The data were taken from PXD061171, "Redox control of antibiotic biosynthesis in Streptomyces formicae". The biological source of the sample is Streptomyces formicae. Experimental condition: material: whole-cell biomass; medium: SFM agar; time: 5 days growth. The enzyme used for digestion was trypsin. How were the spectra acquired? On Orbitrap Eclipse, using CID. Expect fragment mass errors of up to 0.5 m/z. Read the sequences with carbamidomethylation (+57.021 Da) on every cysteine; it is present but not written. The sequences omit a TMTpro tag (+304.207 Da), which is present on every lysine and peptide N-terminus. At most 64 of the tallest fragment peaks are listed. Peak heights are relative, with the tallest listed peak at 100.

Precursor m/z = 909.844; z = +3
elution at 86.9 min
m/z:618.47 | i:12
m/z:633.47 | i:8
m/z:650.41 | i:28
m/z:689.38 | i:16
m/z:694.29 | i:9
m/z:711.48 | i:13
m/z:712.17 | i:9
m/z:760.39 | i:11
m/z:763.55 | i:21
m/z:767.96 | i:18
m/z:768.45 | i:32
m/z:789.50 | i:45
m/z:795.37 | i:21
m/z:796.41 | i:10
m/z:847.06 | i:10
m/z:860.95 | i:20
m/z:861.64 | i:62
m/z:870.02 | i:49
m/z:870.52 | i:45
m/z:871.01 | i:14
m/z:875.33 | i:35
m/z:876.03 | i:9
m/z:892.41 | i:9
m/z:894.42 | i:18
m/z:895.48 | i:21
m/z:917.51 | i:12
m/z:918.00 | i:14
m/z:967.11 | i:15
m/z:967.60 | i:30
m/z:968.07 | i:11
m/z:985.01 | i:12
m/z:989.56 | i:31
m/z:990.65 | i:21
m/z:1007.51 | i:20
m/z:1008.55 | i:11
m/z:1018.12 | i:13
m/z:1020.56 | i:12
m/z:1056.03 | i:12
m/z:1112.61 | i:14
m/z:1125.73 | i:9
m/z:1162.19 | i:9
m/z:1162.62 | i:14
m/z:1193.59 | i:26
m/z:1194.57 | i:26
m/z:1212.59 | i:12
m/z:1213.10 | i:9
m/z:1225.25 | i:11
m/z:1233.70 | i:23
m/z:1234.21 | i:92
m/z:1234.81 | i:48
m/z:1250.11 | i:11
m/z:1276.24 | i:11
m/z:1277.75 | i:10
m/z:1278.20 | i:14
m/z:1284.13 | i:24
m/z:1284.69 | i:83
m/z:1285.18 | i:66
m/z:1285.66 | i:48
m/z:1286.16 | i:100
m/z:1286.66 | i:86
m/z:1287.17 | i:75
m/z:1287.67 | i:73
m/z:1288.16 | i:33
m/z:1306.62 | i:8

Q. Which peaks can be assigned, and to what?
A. 694.29 -> y6 | 795.37 -> y7 +T | 894.42 -> y8 +V | 1007.51 -> y9 +L | 1193.59 -> y10 +W | 1306.62 -> y11 +L | 870.02 -> y12²⁺ +K | 618.47 -> b3 +TVL | 689.38 -> b4 +A | 760.39 -> b5 +A | 989.56 -> b8 +GGD | 711.48 -> b9²⁺ +K | 768.45 -> b10²⁺ +L | 917.51 -> b12²⁺ +WL | 967.11 -> b13²⁺ +V | 1125.73 -> b16²⁺ +TSE | 1233.70 -> b18²⁺ +TD | 860.95 -> b11²⁺ or y12-H2O²⁺ | 796.41 -> y7 iso1 | 990.65 -> b8 iso1 | 1008.55 -> y9 iso1

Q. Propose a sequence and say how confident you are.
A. TVLAAGGDKLWLVTSETDSR
How sure: 0.99
Alternatives: none found

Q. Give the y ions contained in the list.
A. y6, y7, y8, y9, y10, y11 and y12.